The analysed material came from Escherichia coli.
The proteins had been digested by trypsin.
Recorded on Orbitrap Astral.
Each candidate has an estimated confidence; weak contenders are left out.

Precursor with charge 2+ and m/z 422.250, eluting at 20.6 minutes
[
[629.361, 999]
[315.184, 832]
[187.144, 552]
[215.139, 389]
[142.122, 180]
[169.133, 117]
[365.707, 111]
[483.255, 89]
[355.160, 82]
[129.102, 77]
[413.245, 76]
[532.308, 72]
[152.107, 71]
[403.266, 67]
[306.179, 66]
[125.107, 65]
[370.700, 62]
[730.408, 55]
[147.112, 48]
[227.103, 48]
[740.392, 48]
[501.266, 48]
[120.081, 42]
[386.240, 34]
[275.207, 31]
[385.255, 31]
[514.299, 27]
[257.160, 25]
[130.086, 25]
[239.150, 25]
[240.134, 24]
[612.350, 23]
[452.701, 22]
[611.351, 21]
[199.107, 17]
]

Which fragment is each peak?
129.102 is y1-18, 130.086 is y1-17, 147.112 is y1, 187.144 is a2, 199.107 is TP internal, 215.139 is b2, 227.103 is PE internal, 257.160 is QK internal, 275.207 is y2, 306.179 is y5-18(2+), 315.184 is y5(2+), 355.160 is PEQ internal, 365.707 is y6(2+), 385.255 is y3-18, 386.240 is y3-17, 403.266 is y3, 413.245 is parent-18(2+), 483.255 is PEQK internal, 514.299 is y4-18, 532.308 is y4, 611.351 is y5-18, 629.361 is y5, 730.408 is y6

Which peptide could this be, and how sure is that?
LTPEQKK (prob. 99%)

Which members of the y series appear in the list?
y1, y2, y3, y4, y5 and y6.

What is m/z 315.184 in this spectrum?
At m/z 315.184: y5(2+), corresponding to the last 5 residues (PEQKK), charge 2+.

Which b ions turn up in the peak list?
b2.

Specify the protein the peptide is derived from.
Periplasmic chaperone Spy (spy, Q8XDZ4), residues 130 to 136.